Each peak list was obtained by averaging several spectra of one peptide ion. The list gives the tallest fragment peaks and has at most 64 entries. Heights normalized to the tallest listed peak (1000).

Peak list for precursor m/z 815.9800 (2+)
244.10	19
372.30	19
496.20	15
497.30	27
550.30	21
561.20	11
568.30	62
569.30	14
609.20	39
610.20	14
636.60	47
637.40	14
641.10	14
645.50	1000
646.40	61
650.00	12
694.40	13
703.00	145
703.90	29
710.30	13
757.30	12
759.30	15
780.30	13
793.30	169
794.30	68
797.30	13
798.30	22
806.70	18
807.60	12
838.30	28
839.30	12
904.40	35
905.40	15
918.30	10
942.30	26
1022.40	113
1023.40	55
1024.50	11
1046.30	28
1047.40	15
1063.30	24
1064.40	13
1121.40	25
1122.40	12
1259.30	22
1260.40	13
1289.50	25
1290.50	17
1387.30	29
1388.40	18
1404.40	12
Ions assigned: y5 at 568.30; y7 +PQ at 793.30; y9 +TQ at 1022.40; y10 +V at 1121.40; y12 +PA at 1289.50; y12(2+) at 645.50; y13(2+) +D at 703.00; b6 at 609.20; b8 +TQ at 838.30; b10 +PQ at 1063.30; b12 +PV at 1259.30; y5-H2O at 550.30; y8-NH3 at 904.40; b10-NH3 at 1046.30; y5 isotope at 569.30; b6 isotope at 610.20; y7 isotope at 794.30; b8 isotope at 839.30; y8-NH3 isotope at 905.40; y9 isotope at 1023.40; b10-NH3 isotope at 1047.40; b10 isotope at 1064.40; y10 isotope at 1122.40; b12 isotope at 1260.40; y12 isotope at 1290.50
Peptide call: IIDPAVTQPQPVKPK
Posterior probability: 99%
Modifications: none
Chemical formula: C75H127N19O21
Monoisotopic mass: 1629.9454 Da
Intensity explained: 80%
Source protein: Tyrosine-protein kinase etk (etk, P38134)
Organism: Escherichia coli

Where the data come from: Material from Escherichia coli was analysed. The fragments were produced by CID. Expect fragment mass errors of up to 0.5 m/z.